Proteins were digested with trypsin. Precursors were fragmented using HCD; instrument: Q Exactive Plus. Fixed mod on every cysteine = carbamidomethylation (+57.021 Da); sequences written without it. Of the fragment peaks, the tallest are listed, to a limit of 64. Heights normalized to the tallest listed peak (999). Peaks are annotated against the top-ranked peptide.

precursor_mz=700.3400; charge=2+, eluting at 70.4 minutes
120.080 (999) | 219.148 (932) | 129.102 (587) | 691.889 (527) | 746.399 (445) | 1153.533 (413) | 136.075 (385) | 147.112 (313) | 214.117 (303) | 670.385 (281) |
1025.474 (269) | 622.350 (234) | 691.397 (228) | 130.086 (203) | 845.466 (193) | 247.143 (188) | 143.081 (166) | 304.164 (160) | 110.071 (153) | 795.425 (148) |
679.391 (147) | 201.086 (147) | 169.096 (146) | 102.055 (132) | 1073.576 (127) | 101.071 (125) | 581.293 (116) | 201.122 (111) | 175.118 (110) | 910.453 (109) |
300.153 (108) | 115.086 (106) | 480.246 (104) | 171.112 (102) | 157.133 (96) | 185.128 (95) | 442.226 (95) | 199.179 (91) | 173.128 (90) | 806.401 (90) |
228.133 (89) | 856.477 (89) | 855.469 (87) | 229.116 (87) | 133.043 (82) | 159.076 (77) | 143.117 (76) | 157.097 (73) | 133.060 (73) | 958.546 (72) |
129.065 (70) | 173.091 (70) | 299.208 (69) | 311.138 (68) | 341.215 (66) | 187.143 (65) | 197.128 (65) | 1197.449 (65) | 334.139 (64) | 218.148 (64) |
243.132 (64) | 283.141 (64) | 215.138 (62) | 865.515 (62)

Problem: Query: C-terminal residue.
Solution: The residue is lysine (K).

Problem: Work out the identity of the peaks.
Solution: 120.080 immonium F; 129.102 y1-18; 130.086 y1-17; 147.112 y1; 219.148 a2; 228.133 int(VGA); 247.143 b2; 304.164 b3; 334.139 int(TTM); 480.246 y4; 581.293 y5; 795.425 y7; 910.453 y8; 1025.474 y9; 1153.533 y11

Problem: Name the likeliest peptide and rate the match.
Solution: FVGADDTLTTTMK, probability 0.99

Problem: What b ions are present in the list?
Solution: b2 and b3.

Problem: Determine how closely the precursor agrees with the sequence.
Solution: By calculation the m/z is 700.3423, which means an error of -3.3 ppm.

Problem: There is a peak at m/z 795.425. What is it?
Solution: Peak m/z 795.425 -> y7: the last 7 residues (TLTTTMK), charge 1+.

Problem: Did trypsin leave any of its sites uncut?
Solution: Missed sites: 0.